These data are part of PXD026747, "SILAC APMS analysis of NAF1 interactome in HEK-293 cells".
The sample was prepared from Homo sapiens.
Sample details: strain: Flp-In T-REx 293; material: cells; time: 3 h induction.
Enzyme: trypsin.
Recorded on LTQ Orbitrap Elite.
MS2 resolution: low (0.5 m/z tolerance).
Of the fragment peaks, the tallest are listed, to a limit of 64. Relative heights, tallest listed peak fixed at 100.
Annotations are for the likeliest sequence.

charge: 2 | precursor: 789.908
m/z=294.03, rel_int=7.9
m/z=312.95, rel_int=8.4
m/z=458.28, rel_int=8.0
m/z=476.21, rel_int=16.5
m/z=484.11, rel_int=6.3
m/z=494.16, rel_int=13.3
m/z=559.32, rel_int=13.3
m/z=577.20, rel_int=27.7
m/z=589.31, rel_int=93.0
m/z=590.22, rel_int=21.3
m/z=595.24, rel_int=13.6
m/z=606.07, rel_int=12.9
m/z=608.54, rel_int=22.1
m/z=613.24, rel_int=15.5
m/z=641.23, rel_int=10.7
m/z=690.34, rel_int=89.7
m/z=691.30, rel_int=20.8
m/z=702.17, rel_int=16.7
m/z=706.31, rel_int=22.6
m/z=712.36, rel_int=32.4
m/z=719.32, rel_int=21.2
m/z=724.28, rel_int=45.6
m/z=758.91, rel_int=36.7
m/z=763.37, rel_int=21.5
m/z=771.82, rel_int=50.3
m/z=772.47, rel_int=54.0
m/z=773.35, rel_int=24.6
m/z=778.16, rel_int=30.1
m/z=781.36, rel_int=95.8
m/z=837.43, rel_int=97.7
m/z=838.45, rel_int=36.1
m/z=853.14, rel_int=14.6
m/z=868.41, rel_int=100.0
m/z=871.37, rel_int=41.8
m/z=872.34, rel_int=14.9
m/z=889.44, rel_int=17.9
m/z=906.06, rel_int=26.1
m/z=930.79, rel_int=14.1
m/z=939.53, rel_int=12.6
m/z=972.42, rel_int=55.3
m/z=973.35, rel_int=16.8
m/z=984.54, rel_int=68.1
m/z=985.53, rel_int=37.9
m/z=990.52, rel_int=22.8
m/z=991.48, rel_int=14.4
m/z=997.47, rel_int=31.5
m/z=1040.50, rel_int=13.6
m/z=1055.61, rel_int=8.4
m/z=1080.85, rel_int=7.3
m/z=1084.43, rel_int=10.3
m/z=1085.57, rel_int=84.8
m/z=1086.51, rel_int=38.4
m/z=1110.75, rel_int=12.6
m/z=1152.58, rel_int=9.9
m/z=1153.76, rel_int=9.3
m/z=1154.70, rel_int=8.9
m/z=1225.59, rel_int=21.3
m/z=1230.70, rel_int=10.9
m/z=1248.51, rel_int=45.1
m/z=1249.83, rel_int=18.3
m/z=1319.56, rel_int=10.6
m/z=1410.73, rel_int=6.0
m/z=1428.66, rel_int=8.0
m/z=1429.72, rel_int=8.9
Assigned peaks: y5 = 589.31, y6 +T = 690.34, y7 +F = 837.43, y8 +F = 984.54, y9 +T = 1085.57, y10 +Y = 1248.51, y11 +A = 1319.56, b5 = 494.16, b6 +T = 595.24, b8 +FF = 889.44, b9 +T = 990.52, b13 = 1428.66, y10-H2O = 1230.70, b5-H2O = 476.21, b6-H2O = 577.20, b7-H2O = 724.28, b8-H2O = 871.37, b9-H2O = 972.42, b13-H2O = 1410.73, y5 isotope = 590.22, y6 isotope = 691.30, y7 isotope = 838.45, b8-H2O isotope = 872.34, b9-H2O isotope = 973.35, y8 isotope = 985.53, b9 isotope = 991.48, y9 isotope = 1086.51
Proposed sequence: TGTAYTFFTPNNIK(+4.03) (99%)
Intensity explained: 54%
Organism: Homo sapiens